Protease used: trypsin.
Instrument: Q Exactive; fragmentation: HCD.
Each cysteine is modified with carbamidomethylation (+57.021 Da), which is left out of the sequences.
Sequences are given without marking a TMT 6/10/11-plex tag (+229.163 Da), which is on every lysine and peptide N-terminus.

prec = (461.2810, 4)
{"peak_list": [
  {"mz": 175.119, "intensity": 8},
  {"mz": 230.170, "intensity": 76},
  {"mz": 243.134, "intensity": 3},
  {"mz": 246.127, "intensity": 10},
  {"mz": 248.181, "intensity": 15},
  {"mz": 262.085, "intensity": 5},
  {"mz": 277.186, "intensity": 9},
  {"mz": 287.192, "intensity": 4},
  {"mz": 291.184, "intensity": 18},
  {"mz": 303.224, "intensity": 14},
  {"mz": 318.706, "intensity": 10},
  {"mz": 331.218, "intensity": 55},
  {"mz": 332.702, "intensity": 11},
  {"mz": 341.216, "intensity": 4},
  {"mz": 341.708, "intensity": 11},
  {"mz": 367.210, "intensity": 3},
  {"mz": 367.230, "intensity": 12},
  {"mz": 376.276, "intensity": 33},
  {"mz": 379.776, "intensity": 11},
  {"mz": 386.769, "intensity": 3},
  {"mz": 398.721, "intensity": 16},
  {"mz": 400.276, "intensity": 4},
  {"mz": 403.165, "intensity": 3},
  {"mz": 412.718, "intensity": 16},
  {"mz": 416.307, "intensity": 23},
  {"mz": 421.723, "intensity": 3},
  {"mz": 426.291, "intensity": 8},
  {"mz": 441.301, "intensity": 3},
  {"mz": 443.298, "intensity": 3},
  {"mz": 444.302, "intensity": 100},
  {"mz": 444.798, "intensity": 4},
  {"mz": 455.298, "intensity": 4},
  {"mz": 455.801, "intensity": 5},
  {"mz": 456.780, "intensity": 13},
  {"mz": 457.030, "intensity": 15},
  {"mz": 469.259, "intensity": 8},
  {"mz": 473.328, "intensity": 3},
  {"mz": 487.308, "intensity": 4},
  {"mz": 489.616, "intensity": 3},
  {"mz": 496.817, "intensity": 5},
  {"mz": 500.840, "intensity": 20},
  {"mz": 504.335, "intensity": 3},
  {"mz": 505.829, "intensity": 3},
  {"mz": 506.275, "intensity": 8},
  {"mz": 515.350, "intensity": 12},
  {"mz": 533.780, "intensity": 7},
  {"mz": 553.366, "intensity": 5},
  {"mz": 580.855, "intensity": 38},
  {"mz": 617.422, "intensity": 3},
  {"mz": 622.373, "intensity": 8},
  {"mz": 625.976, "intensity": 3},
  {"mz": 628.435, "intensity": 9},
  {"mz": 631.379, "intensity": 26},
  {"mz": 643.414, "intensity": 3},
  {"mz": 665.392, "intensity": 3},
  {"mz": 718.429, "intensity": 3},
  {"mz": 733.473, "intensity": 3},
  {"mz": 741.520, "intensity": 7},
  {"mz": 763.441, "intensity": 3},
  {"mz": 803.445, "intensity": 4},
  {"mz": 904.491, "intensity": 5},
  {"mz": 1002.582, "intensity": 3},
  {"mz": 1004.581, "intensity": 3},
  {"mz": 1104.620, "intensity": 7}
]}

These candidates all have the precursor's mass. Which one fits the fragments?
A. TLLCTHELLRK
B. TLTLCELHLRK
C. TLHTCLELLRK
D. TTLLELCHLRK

Option C.

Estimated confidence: high
Assigned peaks: 376.276 y1, 379.776 y4++, 500.840 y6++, 580.855 y7++, 631.379 y8++, 331.218 b1, 444.302 b2, 291.184 b3++, 341.708 b4++, 421.723 b5++, 489.616 b10+++, 515.350 y2-NH3, 628.435 y3-NH3, 741.520 y4-NH3, 622.373 y8-H2O++, 426.291 b2-H2O, 332.702 b4-H2O++, 412.718 b5-H2O++, 469.259 b6-H2O++, 533.780 b7-H2O++, 303.224 a1, 416.307 a2, 553.366 a3, 456.780 prec-H2O++++, 457.030 prec-NH3++++, 243.134 int(LE), 262.085 int(TC), 403.165 int(CLE), 230.170 cleaved tag